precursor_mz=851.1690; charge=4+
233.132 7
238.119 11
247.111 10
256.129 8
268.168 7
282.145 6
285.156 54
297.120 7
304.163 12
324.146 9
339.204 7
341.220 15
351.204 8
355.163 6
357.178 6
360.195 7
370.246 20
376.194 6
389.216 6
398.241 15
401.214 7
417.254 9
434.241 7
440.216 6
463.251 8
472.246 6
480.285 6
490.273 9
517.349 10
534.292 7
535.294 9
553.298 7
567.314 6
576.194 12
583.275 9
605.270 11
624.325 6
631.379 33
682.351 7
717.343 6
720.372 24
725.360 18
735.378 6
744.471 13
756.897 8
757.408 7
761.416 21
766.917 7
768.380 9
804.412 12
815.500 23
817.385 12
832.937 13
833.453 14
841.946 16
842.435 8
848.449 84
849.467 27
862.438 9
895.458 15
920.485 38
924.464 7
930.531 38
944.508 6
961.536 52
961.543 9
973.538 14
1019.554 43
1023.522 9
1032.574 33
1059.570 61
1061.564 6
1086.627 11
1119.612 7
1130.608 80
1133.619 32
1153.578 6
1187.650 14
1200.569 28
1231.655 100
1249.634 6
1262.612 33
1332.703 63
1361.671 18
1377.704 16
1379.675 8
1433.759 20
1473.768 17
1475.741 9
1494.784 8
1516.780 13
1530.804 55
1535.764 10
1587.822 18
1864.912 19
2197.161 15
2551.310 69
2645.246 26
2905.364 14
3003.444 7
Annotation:
m/z 517.349: y4
m/z 761.416: y6 +ED
m/z 848.449: y7 +S
m/z 961.536: y8 +I
m/z 1032.574: y9 +A
m/z 1133.619: y10 +T
m/z 567.314: y10^2
m/z 682.351: y12^2 +TE
m/z 1535.764: y14 +GD
m/z 768.380: y14^2
m/z 1864.912: y17 +SIE
m/z 2645.246: y23
m/z 1379.675: y24^2 +L
m/z 2905.364: y25 +M(ox)
m/z 285.156: b3 +LGN
m/z 398.241: b4 +L
m/z 944.508: y8-NH3
m/z 480.285: b5-NH3
m/z 370.246: a4
m/z 360.195: int. LVM(ox)
Rank 1: LGNLVM(ox)LWDDNHISIEGDTETAISEDTIKR
Confidence: 0.90
Monoisotopic mass: 3400.6457 Da
Mass error: +0.4 ppm
Explained intensity: 25%
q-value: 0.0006
Taxon: Streptomyces rimosus

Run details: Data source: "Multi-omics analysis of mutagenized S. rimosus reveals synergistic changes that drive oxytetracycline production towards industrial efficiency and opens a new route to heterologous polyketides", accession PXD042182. The sample derives from Streptomyces rimosus subsp. rimosus. The sample: material: cells. Peptides were generated by digestion with trypsin. The data come from Q Exactive HF. Multiply charged fragments may be listed at their singly charged m/z, since the data were charge-deconvoluted.